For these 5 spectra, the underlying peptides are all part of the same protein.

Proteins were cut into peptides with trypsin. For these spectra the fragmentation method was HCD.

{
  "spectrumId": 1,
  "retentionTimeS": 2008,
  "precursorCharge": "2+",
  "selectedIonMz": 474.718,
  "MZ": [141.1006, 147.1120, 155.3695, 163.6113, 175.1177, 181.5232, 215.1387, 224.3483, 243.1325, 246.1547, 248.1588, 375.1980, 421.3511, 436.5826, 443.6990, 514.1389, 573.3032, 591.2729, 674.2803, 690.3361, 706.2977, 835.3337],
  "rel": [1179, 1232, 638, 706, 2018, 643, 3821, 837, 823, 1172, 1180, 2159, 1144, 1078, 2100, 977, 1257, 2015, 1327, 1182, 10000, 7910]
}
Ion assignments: 175.1177 [y1 +R], 246.1547 [y2 +A], 375.1980 [y3 +E], 591.2729 [y5 +TD], 706.2977 [y6 +D], 835.3337 [y7 +E], 243.1325 [b2 +IE], 215.1387 [a2]
Sequence: IEDTDEAR
Confidence: 99%

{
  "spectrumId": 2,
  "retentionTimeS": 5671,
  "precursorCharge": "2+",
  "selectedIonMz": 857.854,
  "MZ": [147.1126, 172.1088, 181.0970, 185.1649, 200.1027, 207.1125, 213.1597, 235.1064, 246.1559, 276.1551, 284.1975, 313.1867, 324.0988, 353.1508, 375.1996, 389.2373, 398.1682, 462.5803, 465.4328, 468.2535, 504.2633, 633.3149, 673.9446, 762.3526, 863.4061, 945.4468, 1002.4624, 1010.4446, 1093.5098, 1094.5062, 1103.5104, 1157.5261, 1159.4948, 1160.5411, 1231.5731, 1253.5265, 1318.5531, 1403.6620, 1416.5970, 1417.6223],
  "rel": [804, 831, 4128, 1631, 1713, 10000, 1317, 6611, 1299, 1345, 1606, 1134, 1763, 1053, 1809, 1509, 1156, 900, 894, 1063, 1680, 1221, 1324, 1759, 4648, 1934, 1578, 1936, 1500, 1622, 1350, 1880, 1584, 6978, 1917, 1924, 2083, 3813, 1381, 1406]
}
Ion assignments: 147.1126 [y1 +K], 276.1551 [y2 +E], 389.2373 [y3 +I], 504.2633 [y4 +D], 633.3149 [y5 +E], 762.3526 [y6 +E], 863.4061 [y7 +T], 1010.4446 [y8 +M[+15.9949]], 1157.5261 [y9 +F], 235.1064 [b2 +AY], 398.1682 [b3 +Y], 1093.5098 [y9-CH4SO], 1253.5265 [y10-CH4SO], 1416.5970 [y11-CH4SO], 207.1125 [a2], 324.0988 [int(YC[+57.0215])], 1094.5062 [y9-CH4SO isotope]
Sequence: AYYC[+57.0215]FM[+15.9949]TEEDIEK
Confidence: 99%

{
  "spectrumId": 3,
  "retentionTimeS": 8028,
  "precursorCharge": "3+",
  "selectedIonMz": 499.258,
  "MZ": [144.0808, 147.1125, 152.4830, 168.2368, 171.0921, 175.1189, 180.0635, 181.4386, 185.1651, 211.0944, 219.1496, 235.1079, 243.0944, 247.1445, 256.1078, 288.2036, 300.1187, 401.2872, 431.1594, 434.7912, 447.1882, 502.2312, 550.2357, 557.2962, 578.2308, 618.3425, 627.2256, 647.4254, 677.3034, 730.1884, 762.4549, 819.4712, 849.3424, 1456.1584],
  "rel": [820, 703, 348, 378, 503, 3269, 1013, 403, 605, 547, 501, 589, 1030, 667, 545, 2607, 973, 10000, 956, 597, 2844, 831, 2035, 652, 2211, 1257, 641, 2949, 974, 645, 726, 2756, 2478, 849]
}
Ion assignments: 175.1189 [y1 +R], 288.2036 [y2 +L], 401.2872 [y3 +L], 647.4254 [y5 +FV], 762.4549 [y6 +D], 819.4712 [y7 +G], 447.1882 [b4], 578.2308 [b5 +M], 677.3034 [b6 +V], 849.3424 [b8 +GD], 550.2357 [a5], 219.1496 [int(FV-CO)], 247.1445 [int(FV)], 300.1187 [int(PSD)], 431.1594 [int(PSDM)]
Sequence: FPSDMVGDFVLLR
Confidence: 99%

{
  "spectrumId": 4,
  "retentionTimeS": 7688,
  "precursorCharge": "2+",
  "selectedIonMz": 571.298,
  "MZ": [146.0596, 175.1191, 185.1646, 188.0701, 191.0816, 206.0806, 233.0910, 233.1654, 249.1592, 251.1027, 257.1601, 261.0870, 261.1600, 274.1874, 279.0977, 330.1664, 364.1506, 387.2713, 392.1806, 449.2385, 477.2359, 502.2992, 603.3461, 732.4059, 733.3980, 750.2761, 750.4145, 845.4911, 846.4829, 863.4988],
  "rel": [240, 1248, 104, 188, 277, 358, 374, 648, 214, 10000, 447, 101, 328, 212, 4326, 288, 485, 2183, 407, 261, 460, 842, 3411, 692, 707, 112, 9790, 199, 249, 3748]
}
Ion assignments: 175.1191 [y1 +R], 274.1874 [y2 +V], 387.2713 [y3 +L], 502.2992 [y4 +D], 603.3461 [y5 +T], 750.4145 [y6 +F], 863.4988 [y7 +I], 279.0977 [b2 +DY], 392.1806 [b3 +I], 257.1601 [y2-NH3], 732.4059 [y6-H2O], 845.4911 [y7-H2O], 261.0870 [b2-H2O], 251.1027 [a2], 233.1654 [int(IF-CO)], 261.1600 [int(IF)], 330.1664 [int(TDL)], 364.1506 [int(FTD)], 477.2359 [int(IFTD)]
Sequence: DYIFTDLVR
Confidence: 99%

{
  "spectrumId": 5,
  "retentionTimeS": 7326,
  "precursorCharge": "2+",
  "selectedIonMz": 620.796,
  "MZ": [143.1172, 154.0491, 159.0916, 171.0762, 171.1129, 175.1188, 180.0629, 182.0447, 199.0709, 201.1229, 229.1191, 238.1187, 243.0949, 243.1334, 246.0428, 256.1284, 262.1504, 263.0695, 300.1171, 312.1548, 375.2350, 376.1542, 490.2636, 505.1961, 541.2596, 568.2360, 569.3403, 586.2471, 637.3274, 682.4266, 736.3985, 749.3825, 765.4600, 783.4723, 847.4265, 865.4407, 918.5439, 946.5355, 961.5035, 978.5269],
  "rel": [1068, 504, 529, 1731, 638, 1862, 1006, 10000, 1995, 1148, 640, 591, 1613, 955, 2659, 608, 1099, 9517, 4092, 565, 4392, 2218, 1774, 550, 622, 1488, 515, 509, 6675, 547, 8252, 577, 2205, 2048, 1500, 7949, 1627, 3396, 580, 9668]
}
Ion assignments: 175.1188 [y1 +R], 262.1504 [y2 +S], 375.2350 [y3 +I], 490.2636 [y4 +D], 637.3274 [y5 +F], 736.3985 [y6 +V], 865.4407 [y7 +E], 978.5269 [y8 +L], 263.0695 [b2 +DM[+15.9949]], 376.1542 [b3 +L], 505.1961 [b4 +E], 847.4265 [y7-H2O], 961.5035 [y8-NH3], 199.0709 [b2-CH4SO], 312.1548 [b3-CH4SO], 201.1229 [int(IS)], 229.1191 [int(EV)], 243.1334 [int(LE)]
Sequence: DM[+15.9949]LEVFDISR
Confidence: 99%

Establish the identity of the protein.
Glutamate--tRNA ligase (gltX, Q6MKR6, Bdellovibrio bacteriovorus).

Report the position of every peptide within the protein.
IEDTDEAR (47-54), AYYCFMTEEDIEK (114-126), DYIFTDLVR (171-179), FPSDMVGDFVLLR (184-196), DMLEVFDISR (304-313).

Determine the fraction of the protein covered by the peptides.
The covered part amounts to 53 of 490 residues (11%).